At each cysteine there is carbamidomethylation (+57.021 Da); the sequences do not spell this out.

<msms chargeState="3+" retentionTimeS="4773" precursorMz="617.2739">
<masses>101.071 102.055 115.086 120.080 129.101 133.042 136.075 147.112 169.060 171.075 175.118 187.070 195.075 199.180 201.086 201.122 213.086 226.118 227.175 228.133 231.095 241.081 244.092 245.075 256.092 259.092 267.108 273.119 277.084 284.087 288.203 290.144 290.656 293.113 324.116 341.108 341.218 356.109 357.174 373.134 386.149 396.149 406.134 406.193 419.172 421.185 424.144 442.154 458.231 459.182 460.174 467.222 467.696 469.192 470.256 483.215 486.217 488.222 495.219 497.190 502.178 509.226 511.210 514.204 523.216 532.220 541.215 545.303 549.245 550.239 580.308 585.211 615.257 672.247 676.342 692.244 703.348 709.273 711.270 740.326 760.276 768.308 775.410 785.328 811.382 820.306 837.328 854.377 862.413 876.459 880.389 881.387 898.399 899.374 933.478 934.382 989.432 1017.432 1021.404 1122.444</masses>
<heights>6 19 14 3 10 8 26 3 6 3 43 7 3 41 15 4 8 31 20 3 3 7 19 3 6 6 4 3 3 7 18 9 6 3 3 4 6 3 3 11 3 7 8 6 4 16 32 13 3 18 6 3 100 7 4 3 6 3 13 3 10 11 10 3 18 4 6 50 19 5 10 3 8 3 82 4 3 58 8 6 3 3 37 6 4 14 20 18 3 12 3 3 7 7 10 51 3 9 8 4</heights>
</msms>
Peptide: ILNEEETSPQCQMDR
P(correct): 99%
Other possibilities: nothing close
Modified residues: only the fixed ones; Chemical formula: C73H120N22O30S2; Calculated mass: 1848.7982 Da; Precursor error: +0.9 ppm; Share of listed intensity explained: 44%; Protein match: NCK-interacting protein with SH3 domain (NCKIPSD, Q9NZQ3); Position in protein: 690-704; Species: Homo sapiens; Order taken from the database: E5-T7
Fragment matches:
ion	m/z
y7^2+	467.70
y5	709.27
y7	934.38
y1	175.12
a2	199.18
y6	837.33
b2	227.18
y4	549.25
imm. E	102.06
y7-17^2+	459.18
y3	421.19
y6-17	820.31
NEE internal	373.13
NEEE internal	502.18
y8^2+	511.21
y2	290.14
y8	1021.40
imm. C(cam)	133.04
LNEE internal	486.22
b3	341.22
imm. Q	101.07
b7-18	811.38
y4-17	532.22
b4	470.26
y6^2+	419.17
y5-17	692.24
PQC internal	386.15
y2-17	273.12
LNE internal	357.17
PQCQ internal	514.20
PQCQMD internal	760.28

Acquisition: Species sampled: Homo sapiens. Conditions of this sample: material: colorectal tissue, microdissected cells (FFPE); clinical group: cancer. Cleavage enzyme: trypsin. Fragmentation by HCD.